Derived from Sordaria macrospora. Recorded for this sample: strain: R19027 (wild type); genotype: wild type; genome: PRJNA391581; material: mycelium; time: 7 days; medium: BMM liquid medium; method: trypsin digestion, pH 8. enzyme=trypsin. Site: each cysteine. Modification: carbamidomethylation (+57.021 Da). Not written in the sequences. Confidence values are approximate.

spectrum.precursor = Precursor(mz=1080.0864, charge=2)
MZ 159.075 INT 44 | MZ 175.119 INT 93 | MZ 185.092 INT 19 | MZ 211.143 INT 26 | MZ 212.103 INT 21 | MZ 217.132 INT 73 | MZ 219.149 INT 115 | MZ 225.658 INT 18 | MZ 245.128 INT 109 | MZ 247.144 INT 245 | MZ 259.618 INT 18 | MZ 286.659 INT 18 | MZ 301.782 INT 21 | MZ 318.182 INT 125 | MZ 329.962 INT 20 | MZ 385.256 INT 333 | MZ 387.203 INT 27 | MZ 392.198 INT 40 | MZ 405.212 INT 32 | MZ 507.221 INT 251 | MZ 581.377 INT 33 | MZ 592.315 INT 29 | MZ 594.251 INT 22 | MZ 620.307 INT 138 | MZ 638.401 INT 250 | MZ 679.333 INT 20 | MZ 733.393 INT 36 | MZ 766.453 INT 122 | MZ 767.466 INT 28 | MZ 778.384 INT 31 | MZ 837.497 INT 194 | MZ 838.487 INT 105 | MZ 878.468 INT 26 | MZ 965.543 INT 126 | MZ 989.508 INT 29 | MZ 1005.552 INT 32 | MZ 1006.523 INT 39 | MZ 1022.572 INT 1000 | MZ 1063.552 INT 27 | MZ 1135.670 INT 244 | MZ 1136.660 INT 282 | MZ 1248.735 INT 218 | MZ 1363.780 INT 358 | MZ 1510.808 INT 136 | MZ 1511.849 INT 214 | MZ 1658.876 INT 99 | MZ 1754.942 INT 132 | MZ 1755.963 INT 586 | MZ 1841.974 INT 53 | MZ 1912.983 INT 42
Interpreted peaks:
175.119  y1 +R
385.256  y3 +PL
581.377  y5 +PV
638.401  y6 +G
766.453  y7 +Q
837.497  y8 +A
965.543  y9 +Q
1022.572  y10 +G
1135.670  y11 +L
1248.735  y12 +L
1363.780  y13 +D
1510.808  y14 +F
1754.942  y16 +PF
1841.974  y17 +S
247.144  b2 +VF
318.182  b3 +A
405.212  b4 +S
1005.552  y10-NH3
387.203  b4-H2O
778.384  b7-H2O
1006.523  b9-H2O
219.149  a2
159.075  internal AS
185.092  internal SP
211.143  internal PL
217.132  internal PF-CO
245.128  internal PF
392.198  internal PFF
507.221  internal PFFD
620.307  internal PFFDL
733.393  internal PFFDLL
Possible identities: {"VFASPFFDLLGQAQGPVPLR": "99%"}
Chemical formula: C103H155N25O26; Calculated mass: 2158.1575 Da; Mass error: +0.3 ppm; Matched intensity: 74%; Bond coverage: 15 of 19; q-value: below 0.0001; From protein: Uncharacterized protein (SMACR_08088, A0A8S8ZSH8); Location: 504-523; Measured neutral mass: 2158.158 Da